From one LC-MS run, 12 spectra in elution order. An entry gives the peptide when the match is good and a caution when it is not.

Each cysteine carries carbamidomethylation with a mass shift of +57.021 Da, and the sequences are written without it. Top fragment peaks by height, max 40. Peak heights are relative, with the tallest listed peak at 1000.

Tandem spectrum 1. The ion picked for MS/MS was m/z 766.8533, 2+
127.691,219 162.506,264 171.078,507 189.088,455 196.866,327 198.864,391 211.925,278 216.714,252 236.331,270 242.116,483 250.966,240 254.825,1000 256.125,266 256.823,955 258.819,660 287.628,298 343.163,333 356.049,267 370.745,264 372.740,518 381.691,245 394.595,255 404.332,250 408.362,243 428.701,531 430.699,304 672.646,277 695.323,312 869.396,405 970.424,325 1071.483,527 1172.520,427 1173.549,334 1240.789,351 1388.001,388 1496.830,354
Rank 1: STATTTTSSSSSSEAK
Reliability: 90%
PTMs: none | Cleavages seen: 6 of 15 | Protein's organism: Candida albicans
Marked peaks:
m/z 171.078: b2-H2O
m/z 189.088: b2
m/z 242.116: b3-H2O
m/z 343.163: b4-H2O
m/z 695.323: y7
m/z 869.396: y9
m/z 970.424: y10
m/z 1071.483: y11
m/z 1172.520: y12

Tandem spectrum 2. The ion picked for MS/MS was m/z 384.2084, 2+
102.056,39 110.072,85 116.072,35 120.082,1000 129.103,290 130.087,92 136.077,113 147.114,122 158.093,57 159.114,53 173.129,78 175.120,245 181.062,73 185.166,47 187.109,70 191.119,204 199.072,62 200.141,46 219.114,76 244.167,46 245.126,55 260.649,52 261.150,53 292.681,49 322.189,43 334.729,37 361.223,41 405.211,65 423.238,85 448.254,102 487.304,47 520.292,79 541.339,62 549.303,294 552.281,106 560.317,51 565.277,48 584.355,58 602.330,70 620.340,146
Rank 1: FATSVSR
Reliability: 90%
PTMs: none | Cleavages seen: 5 of 6 | Protein's organism: Candida albicans
Marked peaks:
m/z 120.082: immonium F
m/z 158.093: y1-NH3
m/z 159.114: internal SV-CO
m/z 175.120: y1
m/z 187.109: internal SV
m/z 191.119: a2
m/z 219.114: b2
m/z 245.126: y2-NH3
m/z 361.223: y3
m/z 448.254: y4
m/z 549.303: y5
m/z 602.330: y6-H2O
m/z 620.340: y6

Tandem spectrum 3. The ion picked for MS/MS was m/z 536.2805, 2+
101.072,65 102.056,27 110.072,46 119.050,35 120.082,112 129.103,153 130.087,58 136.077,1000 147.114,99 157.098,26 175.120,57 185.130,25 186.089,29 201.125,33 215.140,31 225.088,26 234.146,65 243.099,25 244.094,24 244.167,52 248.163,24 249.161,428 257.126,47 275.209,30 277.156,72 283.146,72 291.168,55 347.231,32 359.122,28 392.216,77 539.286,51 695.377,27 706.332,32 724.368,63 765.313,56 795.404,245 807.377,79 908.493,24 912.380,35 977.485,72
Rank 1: YLANYAAGTK
Reliability: 85%
PTMs: none | Cleavages seen: 5 of 9 | Protein's organism: Candida albicans
Marked peaks:
m/z 129.103: y1-H2O
m/z 130.087: y1-NH3
m/z 136.077: immonium Y
m/z 147.114: y1
m/z 185.130: internal LA
m/z 186.089: internal AN
m/z 248.163: y2
m/z 249.161: a2
m/z 277.156: b2
m/z 724.368: y7
m/z 795.404: y8
m/z 807.377: b8-NH3
m/z 908.493: y9

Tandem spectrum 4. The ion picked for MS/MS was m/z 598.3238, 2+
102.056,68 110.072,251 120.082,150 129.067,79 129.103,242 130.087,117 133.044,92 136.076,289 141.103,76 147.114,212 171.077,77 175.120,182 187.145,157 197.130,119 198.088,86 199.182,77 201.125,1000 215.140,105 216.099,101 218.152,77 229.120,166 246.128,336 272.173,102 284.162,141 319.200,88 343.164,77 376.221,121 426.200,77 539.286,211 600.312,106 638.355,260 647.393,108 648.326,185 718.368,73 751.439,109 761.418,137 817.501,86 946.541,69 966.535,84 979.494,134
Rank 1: no reliable match

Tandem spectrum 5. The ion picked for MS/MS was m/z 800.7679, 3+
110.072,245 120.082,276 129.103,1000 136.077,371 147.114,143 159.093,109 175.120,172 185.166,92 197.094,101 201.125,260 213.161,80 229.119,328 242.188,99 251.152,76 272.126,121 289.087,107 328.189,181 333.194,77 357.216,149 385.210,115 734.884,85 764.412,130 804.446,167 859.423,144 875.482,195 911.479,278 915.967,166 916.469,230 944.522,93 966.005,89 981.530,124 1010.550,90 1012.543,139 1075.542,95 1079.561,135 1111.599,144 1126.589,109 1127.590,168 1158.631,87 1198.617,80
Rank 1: no peptide assigned

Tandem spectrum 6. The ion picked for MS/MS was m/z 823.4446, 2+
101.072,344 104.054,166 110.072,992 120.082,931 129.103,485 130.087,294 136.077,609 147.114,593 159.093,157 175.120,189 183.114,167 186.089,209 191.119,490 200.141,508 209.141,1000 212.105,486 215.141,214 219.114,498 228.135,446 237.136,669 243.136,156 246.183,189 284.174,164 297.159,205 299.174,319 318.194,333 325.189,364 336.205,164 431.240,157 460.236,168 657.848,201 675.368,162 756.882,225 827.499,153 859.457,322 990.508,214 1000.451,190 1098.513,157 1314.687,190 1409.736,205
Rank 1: AFLPNLMNASNLNVK
Reliability: 90%
PTMs: none | Cleavages seen: 6 of 14 | Protein's organism: Candida albicans
Marked peaks:
m/z 104.054: immonium M
m/z 120.082: immonium F
m/z 129.103: y1-H2O
m/z 130.087: y1-NH3
m/z 147.114: y1
m/z 191.119: a2
m/z 219.114: b2
m/z 246.183: y2
m/z 325.189: internal LPN
m/z 657.848: y12^2+
m/z 859.457: y8
m/z 990.508: y9
m/z 1314.687: y12

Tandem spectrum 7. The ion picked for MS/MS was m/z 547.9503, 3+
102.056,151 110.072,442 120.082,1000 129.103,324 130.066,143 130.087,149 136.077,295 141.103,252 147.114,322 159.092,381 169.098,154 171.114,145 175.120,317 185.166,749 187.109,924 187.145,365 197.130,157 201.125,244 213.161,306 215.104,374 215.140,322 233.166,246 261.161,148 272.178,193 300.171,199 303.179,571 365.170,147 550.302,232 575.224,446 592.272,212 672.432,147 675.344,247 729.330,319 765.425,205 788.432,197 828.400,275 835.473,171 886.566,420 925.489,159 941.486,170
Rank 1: unidentified

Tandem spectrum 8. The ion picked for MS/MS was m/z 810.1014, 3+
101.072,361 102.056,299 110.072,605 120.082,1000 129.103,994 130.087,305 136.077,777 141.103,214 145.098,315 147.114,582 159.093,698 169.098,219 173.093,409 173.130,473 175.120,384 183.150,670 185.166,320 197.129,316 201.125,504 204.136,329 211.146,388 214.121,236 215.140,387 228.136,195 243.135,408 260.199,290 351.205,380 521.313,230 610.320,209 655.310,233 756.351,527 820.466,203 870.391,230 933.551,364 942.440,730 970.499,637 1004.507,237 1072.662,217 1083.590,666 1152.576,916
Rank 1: VVGPEQPILITEPIWTETSYR
Reliability: 90%
PTMs: none | Cleavages seen: 8 of 20 | Protein's organism: Candida albicans
Marked peaks:
m/z 101.072: immonium Q
m/z 102.056: immonium E
m/z 136.077: immonium Y
m/z 159.093: immonium W
m/z 175.120: y1
m/z 610.320: b6
m/z 655.310: y5
m/z 756.351: y6
m/z 820.466: b8
m/z 933.551: b9
m/z 942.440: y7
m/z 1152.576: y9

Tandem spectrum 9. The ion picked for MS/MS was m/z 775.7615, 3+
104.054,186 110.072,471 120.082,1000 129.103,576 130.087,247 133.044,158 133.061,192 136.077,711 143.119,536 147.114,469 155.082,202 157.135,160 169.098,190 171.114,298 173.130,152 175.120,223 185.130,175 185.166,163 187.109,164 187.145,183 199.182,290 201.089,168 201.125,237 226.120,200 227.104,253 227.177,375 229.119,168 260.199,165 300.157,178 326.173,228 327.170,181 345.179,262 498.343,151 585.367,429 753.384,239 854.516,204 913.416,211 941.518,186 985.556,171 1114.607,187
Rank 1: unassigned

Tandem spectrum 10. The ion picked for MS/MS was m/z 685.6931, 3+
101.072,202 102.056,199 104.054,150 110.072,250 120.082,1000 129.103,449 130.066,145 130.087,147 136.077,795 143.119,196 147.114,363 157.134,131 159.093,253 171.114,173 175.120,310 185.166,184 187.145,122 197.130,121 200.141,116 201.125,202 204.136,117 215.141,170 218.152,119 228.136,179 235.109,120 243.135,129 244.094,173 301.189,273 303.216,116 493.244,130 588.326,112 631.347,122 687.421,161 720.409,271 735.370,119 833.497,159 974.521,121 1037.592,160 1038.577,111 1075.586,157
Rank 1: none found

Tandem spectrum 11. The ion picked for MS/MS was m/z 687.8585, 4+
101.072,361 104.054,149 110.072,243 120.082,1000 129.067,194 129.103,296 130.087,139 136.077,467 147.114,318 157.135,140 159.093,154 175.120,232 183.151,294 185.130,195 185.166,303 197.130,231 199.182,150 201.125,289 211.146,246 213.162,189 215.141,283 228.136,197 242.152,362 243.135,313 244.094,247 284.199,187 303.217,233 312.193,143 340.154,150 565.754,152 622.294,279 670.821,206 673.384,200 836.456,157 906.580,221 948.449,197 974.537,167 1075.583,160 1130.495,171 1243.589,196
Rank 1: none found

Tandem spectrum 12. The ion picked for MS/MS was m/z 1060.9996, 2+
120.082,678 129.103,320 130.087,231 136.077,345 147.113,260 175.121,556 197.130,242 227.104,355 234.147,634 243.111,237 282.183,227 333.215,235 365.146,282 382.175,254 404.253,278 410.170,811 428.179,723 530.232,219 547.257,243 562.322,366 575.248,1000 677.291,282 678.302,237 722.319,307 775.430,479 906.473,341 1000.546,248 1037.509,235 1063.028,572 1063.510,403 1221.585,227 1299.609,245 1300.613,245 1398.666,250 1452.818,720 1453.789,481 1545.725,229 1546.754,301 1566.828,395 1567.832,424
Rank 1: none found

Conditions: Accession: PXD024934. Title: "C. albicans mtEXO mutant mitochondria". Organism of origin: Candida albicans. Sample conditions: material: isolated mitochondria; extract: FASP trypsin digest. The protein sample was treated with trypsin for digestion. Instrument = LTQ Orbitrap Elite; fragmentation = HCD.